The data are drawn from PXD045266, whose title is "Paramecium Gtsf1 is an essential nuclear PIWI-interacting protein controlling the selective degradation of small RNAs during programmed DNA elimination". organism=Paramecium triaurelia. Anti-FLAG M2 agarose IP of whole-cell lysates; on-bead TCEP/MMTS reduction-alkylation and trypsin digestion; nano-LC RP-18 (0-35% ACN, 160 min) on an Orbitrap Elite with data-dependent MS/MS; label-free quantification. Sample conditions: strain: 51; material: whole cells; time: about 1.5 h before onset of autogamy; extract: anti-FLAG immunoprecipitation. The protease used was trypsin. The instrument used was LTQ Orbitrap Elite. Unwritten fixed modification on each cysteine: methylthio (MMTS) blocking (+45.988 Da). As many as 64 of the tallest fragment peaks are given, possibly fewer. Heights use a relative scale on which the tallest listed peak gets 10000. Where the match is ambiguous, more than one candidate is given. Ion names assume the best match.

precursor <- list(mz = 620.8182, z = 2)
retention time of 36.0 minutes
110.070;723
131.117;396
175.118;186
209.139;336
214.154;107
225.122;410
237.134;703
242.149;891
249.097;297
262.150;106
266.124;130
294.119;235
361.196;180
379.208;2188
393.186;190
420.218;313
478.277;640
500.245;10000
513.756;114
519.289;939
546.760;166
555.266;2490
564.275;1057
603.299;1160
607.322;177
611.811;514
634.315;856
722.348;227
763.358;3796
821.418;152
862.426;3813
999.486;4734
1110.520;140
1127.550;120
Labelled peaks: y1 +R at 175.118; y2 +S at 262.150; y4 +AS at 420.218; y5 +V at 519.289; y6 +D at 634.315; y7 +E at 763.358; y8 +V at 862.426; y9 +H at 999.486; y9++ at 500.245; y10 +Q at 1127.550; y10++ at 564.275; b2 +IQ at 242.149; b3 +H at 379.208; b4 +V at 478.277; b5 +E at 607.322; b6 +D at 722.348; b7 +V at 821.418; y10-NH3 at 1110.520; y10-H2O++ at 555.266; b2-NH3 at 225.122; b3-H2O at 361.196; a2 at 214.154; precursor-H2O++ at 611.811; HV-CO internal at 209.139; HV internal at 237.134; QH internal at 266.124; immonium H at 110.070
Ranking: {"IQHVEDVASSR": "high"}
Modified residues: none
Monoisotopic mass: 1239.6208 Da
Bonds covered: 9 of 10
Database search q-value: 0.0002